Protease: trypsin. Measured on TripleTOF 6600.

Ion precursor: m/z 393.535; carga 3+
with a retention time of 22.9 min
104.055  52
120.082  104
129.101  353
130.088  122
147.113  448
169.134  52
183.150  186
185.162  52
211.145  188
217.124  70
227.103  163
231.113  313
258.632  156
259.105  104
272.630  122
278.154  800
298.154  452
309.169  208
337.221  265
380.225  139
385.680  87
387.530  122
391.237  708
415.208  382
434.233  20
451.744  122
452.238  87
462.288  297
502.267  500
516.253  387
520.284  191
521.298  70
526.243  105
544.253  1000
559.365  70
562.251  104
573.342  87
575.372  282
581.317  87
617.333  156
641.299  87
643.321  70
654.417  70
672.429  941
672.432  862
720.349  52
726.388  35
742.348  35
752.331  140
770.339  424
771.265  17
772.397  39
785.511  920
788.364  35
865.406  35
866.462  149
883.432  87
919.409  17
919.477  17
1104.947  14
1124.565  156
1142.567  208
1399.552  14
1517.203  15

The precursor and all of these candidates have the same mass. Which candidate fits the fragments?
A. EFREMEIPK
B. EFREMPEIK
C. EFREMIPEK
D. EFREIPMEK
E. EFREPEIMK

E, i.e. EFREPEIMK. Count the b and y ions that match: 5 for A, 6 for B, 5 for C, 6 for D and 8 for E.

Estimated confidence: very strong, 99%
Interpreted peaks: 544.253 b_4-18 | 278.154 y_2 | 391.237 y_3 | 502.267 y_4-18 | 147.113 y_1 | 770.339 b_6-18 | 415.208 b_3-18 | 129.101 y_1-18 | 309.169 y_5^2 | 520.284 y_4 | 227.103 internal EP | 617.333 y_5 | 130.088 y_1-17 | 272.630 b_4-18^2 | 387.530 p-18^3 | 451.744 y_7^2 | 120.082 immonium F | 259.105 b_2-18 | 385.680 b_6-18^2 | 641.299 b_5-18 | 883.432 b_7-18 | 104.055 immonium M | 788.364 b_6